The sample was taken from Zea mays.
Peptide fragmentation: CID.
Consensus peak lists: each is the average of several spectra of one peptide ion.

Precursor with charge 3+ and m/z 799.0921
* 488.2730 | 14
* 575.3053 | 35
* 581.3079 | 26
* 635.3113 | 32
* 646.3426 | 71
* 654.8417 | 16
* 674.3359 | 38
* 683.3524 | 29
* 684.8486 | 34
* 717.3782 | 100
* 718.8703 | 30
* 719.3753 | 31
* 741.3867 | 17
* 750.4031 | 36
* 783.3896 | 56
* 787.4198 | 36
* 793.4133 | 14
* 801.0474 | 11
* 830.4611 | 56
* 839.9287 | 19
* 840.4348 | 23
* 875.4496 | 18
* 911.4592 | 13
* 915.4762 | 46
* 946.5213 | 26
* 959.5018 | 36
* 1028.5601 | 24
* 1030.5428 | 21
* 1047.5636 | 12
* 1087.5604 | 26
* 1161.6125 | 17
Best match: LLVSHEAPVTGGFGAEIAASIAER
Assignment confidence: high, 99%
Other contenders: n/a
Elemental formula: C106H171N29O34; Matched intensity: 73%; Backbone bonds with an ion: 12 of 23
Peak assignments:
  488.2730 y4
  575.3053 y5 +S
  646.3426 y6 +A
  717.3782 y7 +A
  830.4611 y8 +I
  959.5018 y9 +E
  1030.5428 y10 +A
  1087.5604 y11 +G
  750.4031 b7
  946.5213 b9 +PV
  1047.5636 b10 +T
  1161.6125 b12 +GG
  581.3079 b12++
  654.8417 b13++ +F
  683.3524 b14++ +G
  718.8703 b15++ +A
  783.3896 b16++ +E
  839.9287 b17++ +I
  875.4496 b18++ +A
  719.3753 b15++ 13C
  840.4348 b17++ 13C